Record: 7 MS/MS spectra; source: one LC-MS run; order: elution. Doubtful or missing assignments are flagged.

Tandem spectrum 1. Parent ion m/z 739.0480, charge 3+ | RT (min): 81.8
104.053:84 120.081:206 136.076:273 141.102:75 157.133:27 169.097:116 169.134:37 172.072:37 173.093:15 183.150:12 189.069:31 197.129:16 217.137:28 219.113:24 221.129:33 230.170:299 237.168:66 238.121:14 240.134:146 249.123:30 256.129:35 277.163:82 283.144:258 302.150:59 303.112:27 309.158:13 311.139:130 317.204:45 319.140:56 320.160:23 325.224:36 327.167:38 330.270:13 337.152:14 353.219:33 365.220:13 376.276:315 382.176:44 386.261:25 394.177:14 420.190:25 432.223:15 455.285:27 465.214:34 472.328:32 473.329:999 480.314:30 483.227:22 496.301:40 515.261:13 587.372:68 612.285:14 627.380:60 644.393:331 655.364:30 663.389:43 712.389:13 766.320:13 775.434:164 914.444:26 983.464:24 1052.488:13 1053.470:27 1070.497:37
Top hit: YFATFGNLSSPAAIMGNPK[+229.1629]
Estimated probability: 99%
Close rivals: none
Calculated monoisotopic mass: 2214.1346 Da | Backbone bonds with an ion: 9 of 18 | Residues the ladder does not order: Y1-F2, F5-L8, S9-I14
Assignments: 376.276 is y1 | 473.329 is y2 | 237.168 is y2²⁺ | 587.372 is y3 | 644.393 is y4 | 775.434 is y5 | 311.139 is b2 | 382.176 is b3 | 483.227 is b4 | 914.444 is b8 | 465.214 is b4-H2O | 612.285 is b5-H2O | 983.464 is b9-H2O | 1070.497 is b10-H2O | 283.144 is a2 | 141.102 is internal PA-CO | 169.097 is internal PA | 172.072 is internal GN | 173.093 is internal AT | 189.069 is internal MG | 219.113 is internal FA | 221.129 is internal TF-CO | 238.121 is internal SPA-H2O | 240.134 is internal PAA | 249.123 is internal TF | 256.129 is internal SPA | 302.150 is internal FAT-H2O | 303.112 is internal MGN | 319.140 is internal FGN | 320.160 is internal FAT | 327.167 is internal SPAA | 353.219 is internal PAAI | 420.190 is internal TFGN | 432.223 is internal FGNL | 104.053 is imm M | 120.081 is imm F | 136.076 is imm Y | 230.170 is tag ion

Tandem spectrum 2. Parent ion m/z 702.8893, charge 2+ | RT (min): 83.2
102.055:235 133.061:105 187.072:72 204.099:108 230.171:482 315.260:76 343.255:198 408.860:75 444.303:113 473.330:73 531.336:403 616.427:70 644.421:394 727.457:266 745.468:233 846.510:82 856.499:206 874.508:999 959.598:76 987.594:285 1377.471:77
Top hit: [+229.1629]-ITSITELVDAN
Estimated probability: 99%
Close rivals: none
Calculated monoisotopic mass: 1403.7711 Da | Backbone bonds with an ion: 9 of 10 | Organism: Danio rerio | Residues the ladder does not order: V8-D9
Assignments: 133.061 is y1 | 204.099 is y2 | 343.255 is b1 | 444.303 is b2 | 531.336 is b3 | 644.421 is b4 | 745.468 is b5 | 874.508 is b6 | 987.594 is b7 | 187.072 is y2-NH3 | 727.457 is b5-H2O | 856.499 is b6-H2O | 315.260 is a1 | 616.427 is a4 | 846.510 is a6 | 959.598 is a7 | 102.055 is imm E | 230.171 is tag ion

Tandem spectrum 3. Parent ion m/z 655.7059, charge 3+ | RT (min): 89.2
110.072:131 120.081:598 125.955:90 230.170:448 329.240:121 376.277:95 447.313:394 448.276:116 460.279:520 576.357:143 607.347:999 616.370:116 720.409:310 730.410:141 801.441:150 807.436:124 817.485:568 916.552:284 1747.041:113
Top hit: [+229.1629]-VMFPIVIESGSEAK[+229.1629]
Estimated probability: 99%
Close rivals: none
Calculated monoisotopic mass: 1964.1058 Da | Backbone bonds with an ion: 10 of 13 | Organism: Danio rerio | Residues the ladder does not order: P4-I5, I7-E8, G10-S11
Assignments: 376.277 is y1 | 447.313 is y2 | 576.357 is y3 | 720.409 is y5 | 807.436 is y6 | 329.240 is b1 | 460.279 is b2 | 607.347 is b3 | 817.485 is b5 | 916.552 is b6 | 120.081 is imm F | 230.170 is tag ion

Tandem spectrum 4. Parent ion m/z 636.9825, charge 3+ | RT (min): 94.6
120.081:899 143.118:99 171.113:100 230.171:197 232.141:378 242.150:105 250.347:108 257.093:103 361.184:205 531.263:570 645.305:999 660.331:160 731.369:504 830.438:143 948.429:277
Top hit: [+229.1629]-ADDNFSSIVAAVEEGR
Estimated probability: 90%
Close rivals: none
Calculated monoisotopic mass: 1907.9428 Da | Backbone bonds with an ion: 7 of 15 | Residues the ladder does not order: A1-D3, F5-I8, A11-E13, G15-R16
Assignments: 232.141 is y2 | 361.184 is y3 | 660.331 is y6 | 731.369 is y7 | 830.438 is y8 | 531.263 is b3 | 645.305 is b4 | 948.429 is b7-H2O | 143.118 is internal VA-CO | 171.113 is internal VA | 242.150 is internal VAA | 120.081 is imm F | 230.171 is tag ion

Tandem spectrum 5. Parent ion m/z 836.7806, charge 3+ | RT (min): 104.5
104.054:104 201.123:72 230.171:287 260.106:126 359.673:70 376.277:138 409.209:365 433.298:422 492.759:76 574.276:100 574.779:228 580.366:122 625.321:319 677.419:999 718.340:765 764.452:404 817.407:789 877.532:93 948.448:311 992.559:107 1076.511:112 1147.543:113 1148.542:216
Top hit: [+229.1629]-EC[+57.0215]AQVMQAVGVIDLSPFGK[+229.1629] selected as M+1
Estimated probability: 99%
Close rivals: none
Calculated monoisotopic mass: 2506.3329 Da | Backbone bonds with an ion: 12 of 18 | Organism: Danio rerio | Residues the ladder does not order: E1-Q4, V9-I12
Assignments: 376.277 is y1 | 433.298 is y2 | 580.366 is y3 | 677.419 is y4 | 764.452 is y5 | 877.532 is y6 | 992.559 is y7 | 718.340 is b4 | 817.407 is b5 | 948.448 is b6 | 1076.511 is b7 | 1147.543 is b8 | 201.123 is internal LS | 260.106 is internal MQ | 104.054 is imm M | 230.171 is tag ion | 1148.542 is b8 iso1

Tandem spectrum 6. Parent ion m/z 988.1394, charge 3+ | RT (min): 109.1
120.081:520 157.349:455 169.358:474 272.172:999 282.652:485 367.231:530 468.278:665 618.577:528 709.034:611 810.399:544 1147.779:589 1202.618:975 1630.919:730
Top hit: [+229.1629]-HTPDC[+57.0215]SC[+57.0215]QGFIDLPEFPFALEPR
Estimated probability: 60%
Close rivals: none
Assignments: 272.172 is y2 | 1202.618 is y10 | 367.231 is b1 | 468.278 is b2 | 120.081 is imm F

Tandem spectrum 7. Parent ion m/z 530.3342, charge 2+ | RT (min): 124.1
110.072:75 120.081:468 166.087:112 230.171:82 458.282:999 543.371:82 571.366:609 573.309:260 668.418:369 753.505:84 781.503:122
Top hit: [+229.1629]-LDIPLIF
Estimated probability: 98%
Close rivals: none
Calculated monoisotopic mass: 1058.6579 Da | Backbone bonds with an ion: 5 of 6 | Residues the ladder does not order: L1-D2
Assignments: 166.087 is y1 | 458.282 is b2 | 571.366 is b3 | 668.418 is b4 | 781.503 is b5 | 543.371 is a3 | 753.505 is a5 | 120.081 is imm F | 230.171 is tag ion

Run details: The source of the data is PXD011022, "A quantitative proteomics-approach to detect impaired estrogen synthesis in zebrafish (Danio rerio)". Source species: Danio rerio. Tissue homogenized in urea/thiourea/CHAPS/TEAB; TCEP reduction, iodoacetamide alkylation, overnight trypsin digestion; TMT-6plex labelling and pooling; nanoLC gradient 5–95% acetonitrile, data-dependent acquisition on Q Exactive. Sample details: material: liver; time: 21 days exposure. The sample was digested using trypsin. Which instrument? Q Exactive.